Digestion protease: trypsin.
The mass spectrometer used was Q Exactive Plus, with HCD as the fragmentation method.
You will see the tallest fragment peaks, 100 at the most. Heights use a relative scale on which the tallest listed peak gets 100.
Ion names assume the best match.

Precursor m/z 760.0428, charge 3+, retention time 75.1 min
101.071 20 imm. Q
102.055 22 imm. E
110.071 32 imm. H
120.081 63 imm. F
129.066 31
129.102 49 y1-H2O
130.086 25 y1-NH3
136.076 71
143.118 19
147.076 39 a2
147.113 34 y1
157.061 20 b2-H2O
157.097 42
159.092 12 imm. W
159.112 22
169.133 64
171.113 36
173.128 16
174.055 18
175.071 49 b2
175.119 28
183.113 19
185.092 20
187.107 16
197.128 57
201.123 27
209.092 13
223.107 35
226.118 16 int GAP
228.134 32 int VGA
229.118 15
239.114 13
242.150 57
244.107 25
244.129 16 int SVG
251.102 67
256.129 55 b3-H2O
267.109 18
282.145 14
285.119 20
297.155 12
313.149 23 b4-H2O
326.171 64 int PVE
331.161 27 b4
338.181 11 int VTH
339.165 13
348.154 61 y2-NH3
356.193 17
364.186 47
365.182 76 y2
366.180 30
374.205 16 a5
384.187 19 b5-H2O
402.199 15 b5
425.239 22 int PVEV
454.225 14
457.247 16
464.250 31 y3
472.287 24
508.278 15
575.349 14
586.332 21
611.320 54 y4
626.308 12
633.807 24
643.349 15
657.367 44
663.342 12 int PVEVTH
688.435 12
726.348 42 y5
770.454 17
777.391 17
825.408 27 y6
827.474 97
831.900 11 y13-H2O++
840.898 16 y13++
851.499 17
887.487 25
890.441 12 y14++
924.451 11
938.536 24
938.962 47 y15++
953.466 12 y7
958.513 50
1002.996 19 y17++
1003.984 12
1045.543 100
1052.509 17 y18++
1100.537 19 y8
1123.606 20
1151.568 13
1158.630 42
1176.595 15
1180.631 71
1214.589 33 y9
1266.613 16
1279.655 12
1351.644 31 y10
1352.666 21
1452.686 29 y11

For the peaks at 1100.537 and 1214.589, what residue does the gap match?
The distance between the peaks is 114.052, which fits the residue mass of asparagine (N), 114.043.

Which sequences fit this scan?
SSVGAPVEVTHNFQVDFVW(+31.99)K
Confidence: highly likely
Close rivals: none found

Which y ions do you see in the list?
y1, y2, y3, y4, y5, y6, y7, y8, y9, y10, y11, y13, y14, y15, y17 and y18.

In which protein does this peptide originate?
Regulator of nonsense transcripts 1 (UPF1, Q92900), residues 408 to 427.

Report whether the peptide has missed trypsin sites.
Count: 0.